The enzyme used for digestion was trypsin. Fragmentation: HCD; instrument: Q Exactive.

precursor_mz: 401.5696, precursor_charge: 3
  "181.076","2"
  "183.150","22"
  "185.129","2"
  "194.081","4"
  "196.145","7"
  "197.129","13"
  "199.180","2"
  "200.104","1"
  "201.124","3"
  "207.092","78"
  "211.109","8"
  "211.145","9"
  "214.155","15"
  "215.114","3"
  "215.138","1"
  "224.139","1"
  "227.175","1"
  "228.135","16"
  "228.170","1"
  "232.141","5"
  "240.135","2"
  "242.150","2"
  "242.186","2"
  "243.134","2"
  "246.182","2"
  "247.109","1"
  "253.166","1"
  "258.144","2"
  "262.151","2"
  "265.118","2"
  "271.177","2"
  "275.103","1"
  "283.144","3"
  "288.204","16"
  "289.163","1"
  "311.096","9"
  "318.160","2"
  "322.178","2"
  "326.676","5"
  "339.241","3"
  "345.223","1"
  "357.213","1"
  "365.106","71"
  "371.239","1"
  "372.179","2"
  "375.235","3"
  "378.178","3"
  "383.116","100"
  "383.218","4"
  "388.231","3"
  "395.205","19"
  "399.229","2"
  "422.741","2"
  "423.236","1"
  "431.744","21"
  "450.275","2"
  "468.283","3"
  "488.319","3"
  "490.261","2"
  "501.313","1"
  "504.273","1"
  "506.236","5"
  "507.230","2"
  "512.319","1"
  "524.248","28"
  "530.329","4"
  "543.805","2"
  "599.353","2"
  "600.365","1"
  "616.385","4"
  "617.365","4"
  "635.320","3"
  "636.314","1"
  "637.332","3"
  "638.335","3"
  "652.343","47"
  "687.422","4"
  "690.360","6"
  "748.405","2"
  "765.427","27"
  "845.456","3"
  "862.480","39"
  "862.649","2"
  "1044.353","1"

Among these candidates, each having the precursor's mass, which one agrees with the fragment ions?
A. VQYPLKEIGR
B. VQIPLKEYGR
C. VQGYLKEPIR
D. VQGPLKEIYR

Select B (VQIPLKEYGR). A count of matched b and y ions gives 3 for A, 10 for B, 2 for C and 1 for D.

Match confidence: confident
Interpreted peaks: 211.109 b2-NH3; 215.114 y2-NH3; 228.135 b2; 232.141 y2; 318.160 y5-NH3(2+); 326.676 y5(2+); 339.241 PLK internal; 378.178 y3-NH3; 383.218 y6(2+); 395.205 y3; 422.741 y7-H2O(2+); 431.744 y7(2+); 468.283 PLKE internal; 506.236 y4-H2O; 524.248 y4; 543.805 y9-NH3(2+); 635.320 y5-NH3; 652.343 y5; 748.405 y6-NH3; 765.427 y6; 845.456 y7-NH3; 862.480 y7